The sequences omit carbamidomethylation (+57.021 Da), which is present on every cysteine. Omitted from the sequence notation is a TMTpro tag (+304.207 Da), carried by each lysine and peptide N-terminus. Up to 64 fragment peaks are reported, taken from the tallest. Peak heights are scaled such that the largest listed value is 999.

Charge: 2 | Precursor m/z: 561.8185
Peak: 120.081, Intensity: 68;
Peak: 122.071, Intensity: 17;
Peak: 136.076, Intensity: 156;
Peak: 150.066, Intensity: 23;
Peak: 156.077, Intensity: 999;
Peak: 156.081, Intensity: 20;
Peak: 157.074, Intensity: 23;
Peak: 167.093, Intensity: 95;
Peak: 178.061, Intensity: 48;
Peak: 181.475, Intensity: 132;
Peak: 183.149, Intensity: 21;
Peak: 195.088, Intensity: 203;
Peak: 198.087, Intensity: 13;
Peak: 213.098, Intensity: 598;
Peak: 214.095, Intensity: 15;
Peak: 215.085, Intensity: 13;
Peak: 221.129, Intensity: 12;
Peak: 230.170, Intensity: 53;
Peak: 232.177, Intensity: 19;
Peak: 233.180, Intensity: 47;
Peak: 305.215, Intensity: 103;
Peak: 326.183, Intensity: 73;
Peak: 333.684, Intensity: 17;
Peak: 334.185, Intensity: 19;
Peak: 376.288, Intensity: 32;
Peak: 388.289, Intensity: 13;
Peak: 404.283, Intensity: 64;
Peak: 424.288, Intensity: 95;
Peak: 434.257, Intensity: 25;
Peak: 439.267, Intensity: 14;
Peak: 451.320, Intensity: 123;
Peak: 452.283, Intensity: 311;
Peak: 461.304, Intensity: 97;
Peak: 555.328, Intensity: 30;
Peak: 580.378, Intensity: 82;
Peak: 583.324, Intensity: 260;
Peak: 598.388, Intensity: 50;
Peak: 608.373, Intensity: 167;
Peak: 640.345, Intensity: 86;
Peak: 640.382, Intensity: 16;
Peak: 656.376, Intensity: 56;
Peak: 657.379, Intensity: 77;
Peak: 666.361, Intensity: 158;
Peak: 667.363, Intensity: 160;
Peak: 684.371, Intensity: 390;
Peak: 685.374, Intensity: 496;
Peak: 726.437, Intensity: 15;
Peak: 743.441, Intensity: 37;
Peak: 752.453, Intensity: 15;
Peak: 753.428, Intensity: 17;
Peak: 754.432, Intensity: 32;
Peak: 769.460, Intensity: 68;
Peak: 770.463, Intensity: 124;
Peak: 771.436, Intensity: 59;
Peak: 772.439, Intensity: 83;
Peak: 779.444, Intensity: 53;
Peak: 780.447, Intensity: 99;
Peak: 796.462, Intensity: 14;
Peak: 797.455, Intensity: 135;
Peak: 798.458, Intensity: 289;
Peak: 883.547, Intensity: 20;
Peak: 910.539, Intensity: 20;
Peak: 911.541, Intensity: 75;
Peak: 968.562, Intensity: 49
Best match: FMTLLGH, very high, 99%
Modifications: only the fixed ones
Formula: C46[13C]7H84N10[15N]2O12S
Matched intensity: 53%
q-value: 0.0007
From protein: 2-oxoglutarate dehydrogenase-like, mitochondrial (Ogdhl, E9Q7L0)
Peptide ends: one end was not made by the enzyme
Residues the ladder does not order: none
What each peak is:
120.08: F immonium
156.08: y1
195.09: y2-18
213.10: y2
305.22: intact tag
326.18: y3
424.29: a1
439.27: y4
452.28: b1
555.33: a2
583.32: b2
656.38: a3
666.36: b3-18
684.37: b3
769.46: a4
779.44: b4-18
797.46: b4
910.54: b5

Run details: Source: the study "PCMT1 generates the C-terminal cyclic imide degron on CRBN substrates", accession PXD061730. Organisms in this study: Homo sapiens and Mus musculus. Sample details: run type: fraction series; material: hippocampus; tmt channels: wild type and Crbn knockout mice (4 each); fraction: 14. The peptides come from proteins digested with trypsin. These are HCD spectra acquired on Orbitrap Eclipse.